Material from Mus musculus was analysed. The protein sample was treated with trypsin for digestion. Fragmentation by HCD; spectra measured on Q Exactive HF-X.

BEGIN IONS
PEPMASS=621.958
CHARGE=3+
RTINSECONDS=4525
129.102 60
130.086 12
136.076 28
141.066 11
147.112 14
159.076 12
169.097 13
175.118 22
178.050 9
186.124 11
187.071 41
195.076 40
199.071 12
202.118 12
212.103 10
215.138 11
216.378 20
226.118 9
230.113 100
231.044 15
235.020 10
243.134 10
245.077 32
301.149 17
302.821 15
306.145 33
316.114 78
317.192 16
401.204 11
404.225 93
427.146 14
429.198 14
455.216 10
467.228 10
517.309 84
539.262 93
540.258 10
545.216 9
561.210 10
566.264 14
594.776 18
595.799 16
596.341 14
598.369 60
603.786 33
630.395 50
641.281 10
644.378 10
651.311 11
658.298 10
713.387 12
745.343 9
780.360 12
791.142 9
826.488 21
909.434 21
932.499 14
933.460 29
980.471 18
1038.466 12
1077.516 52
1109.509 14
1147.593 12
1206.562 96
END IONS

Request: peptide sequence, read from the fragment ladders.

With a charge of 3+, the precursor at m/z 621.958 amounts to 1862.852 Da as a neutral molecule.

The y series goes from the C-terminus, and its starting value is water plus a proton (19.018):
y1 175.118: +156.100 = R
y3 317.192: +142.074 = perhaps A + A
y4 404.225: +87.033 = S
y5 517.309: +113.084 = L/I
y6 630.395: +113.086 = L/I
y7 1038.466: +408.071 = C(+305.07)
y8 1109.509: +71.043 = A
y9 1206.562: +97.053 = P
Delta (MH+ - last y): 657.30 = an unassigned stretch

b ladder as read from the N-terminus, with a proton (1.007) as the base:
b2 230.113: +229.106 = perhaps Q + T (order unknown)
b3 301.149: +71.036 = A
b5 545.216: +244.067 = perhaps D + E (order unknown)
b6 658.298: +113.082 = L/I

So far the sequence reads [gap 229.106]A[gap 244.067]LPAC[Glutathione]LLS[gap 142.074]R, with masses in place of the unread parts. Any L could be I.

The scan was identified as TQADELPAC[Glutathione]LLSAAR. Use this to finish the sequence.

229.106 Da is TQ, whose residues add up to 229.106.
244.067 Da is DE, whose residues add up to 244.070.
142.074 Da is AA, whose residues add up to 142.074.
Total: 1862.850 Da calculated, 1862.852 Da from the precursor.

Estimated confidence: strong, 90%
Fragment assignments: {"230.113": "b2", "1206.562": "y9", "404.225": "y4", "517.309": "y5", "316.114": "internal ADE", "630.395": "y6", "603.786": "y9++", "175.118": "y1", "594.776": "y9-H2O++", "301.149": "b3", "317.192": "y3", "1109.509": "y8", "429.198": "internal ADEL", "202.118": "a2", "1038.466": "y7", "651.311": "y10-H2O++", "212.103": "b2-H2O", "658.298": "b6", "641.281": "b6-NH3", "455.216": "internal DELP", "545.216": "b5"}